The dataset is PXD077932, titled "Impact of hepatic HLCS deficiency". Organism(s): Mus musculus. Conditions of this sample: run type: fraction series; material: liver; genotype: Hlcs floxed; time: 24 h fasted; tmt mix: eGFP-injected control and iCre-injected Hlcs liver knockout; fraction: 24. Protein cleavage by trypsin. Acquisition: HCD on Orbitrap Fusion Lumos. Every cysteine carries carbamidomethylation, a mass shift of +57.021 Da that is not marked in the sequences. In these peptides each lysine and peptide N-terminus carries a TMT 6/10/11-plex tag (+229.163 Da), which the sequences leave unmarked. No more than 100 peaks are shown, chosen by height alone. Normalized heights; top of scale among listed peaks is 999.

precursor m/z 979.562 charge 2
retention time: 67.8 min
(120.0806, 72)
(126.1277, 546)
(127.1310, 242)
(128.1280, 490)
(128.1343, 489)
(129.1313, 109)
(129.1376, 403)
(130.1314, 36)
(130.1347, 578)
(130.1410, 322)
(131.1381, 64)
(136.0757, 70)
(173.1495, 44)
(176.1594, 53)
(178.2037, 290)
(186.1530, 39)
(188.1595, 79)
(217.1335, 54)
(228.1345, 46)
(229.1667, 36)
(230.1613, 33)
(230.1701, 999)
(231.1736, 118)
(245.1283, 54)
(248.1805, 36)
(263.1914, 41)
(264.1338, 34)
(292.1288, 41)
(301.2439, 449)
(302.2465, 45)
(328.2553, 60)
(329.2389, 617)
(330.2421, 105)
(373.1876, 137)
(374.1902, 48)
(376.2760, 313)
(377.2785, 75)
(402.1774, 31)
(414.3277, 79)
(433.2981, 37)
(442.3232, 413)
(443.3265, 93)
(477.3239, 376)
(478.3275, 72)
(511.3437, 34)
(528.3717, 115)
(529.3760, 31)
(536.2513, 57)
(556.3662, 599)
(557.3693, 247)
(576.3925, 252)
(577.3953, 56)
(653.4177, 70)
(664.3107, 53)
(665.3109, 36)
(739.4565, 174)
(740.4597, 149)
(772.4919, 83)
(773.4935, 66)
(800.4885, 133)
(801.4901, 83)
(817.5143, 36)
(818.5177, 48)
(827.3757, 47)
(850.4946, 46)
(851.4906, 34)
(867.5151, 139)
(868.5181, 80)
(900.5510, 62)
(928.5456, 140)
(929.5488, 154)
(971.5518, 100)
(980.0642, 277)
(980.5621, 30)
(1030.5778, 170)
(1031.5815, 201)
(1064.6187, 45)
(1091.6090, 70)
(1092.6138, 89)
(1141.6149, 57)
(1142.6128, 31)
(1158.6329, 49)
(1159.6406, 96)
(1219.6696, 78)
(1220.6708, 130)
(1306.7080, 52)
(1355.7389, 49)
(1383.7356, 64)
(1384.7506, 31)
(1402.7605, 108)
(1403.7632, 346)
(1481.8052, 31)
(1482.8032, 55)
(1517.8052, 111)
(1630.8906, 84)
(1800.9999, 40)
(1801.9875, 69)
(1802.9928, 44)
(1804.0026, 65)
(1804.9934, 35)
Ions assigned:
* 376.2760 = y1
* 477.3239 = y2
* 576.3925 = y3
* 739.4565 = y4
* 867.5151 = y5
* 1030.5778 = y6
* 1158.6329 = y7
* 1402.7605 = y9
* 329.2389 = b1
* 442.3232 = b2
* 556.3662 = b3
* 653.4177 = b4
* 800.4885 = b5
* 928.5456 = b6
* 1091.6090 = b7
* 1219.6696 = b8
* 1481.8052 = b10
* 850.4946 = y5-NH3
* 1141.6149 = y7-NH3
* 301.2439 = a1
* 414.3277 = a2
* 528.3717 = a3
* 772.4919 = a5
* 900.5510 = a6
* 217.1335 = int(PF-CO)
* 228.1345 = int(LN)
* 245.1283 = int(PF)
* 264.1338 = int(QY-CO)
* 292.1288 = int(QY)
* 373.1876 = int(PFQ)
* 536.2513 = int(PFQY)
* 664.3107 = int(PFQYQ)
* 827.3757 = int(PFQYQY)
* 120.0806 = F immonium
* 136.0757 = Y immonium
* 230.1701 = whole tag
* 126.1277 = tag reporter
* 127.1310 = tag reporter
* 128.1280 = tag reporter
* 128.1343 = tag reporter
* 129.1313 = tag reporter
* 129.1376 = tag reporter
* 130.1314 = tag reporter
* 130.1347 = tag reporter
* 130.1410 = tag reporter
* 131.1381 = tag reporter
* 231.1736 = whole tag M+1
* 302.2465 = a1 M+1
* 330.2421 = b1 M+1
* 374.1902 = int(PFQ) M+1
* 377.2785 = y1 M+1
* 443.3265 = b2 M+1
* 478.3275 = y2 M+1
* 529.3760 = a3 M+1
* 557.3693 = b3 M+1
* 577.3953 = y3 M+1
* 665.3109 = int(PFQYQ) M+1
* 740.4597 = y4 M+1
* 773.4935 = a5 M+1
* 801.4901 = b5 M+1
* 851.4906 = y5-NH3 M+1
* 868.5181 = y5 M+1
* 929.5488 = b6 M+1
* 1031.5815 = y6 M+1
* 1092.6138 = b7 M+1
* 1142.6128 = y7-NH3 M+1
* 1482.8032 = b10 M+1
Best match: VLNPFQYQYVTK (very high)
PTMs: only the fixed ones | Intensity explained: 82% | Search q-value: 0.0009 | Protein's organism: Mus musculus | Stretches of unproven order: none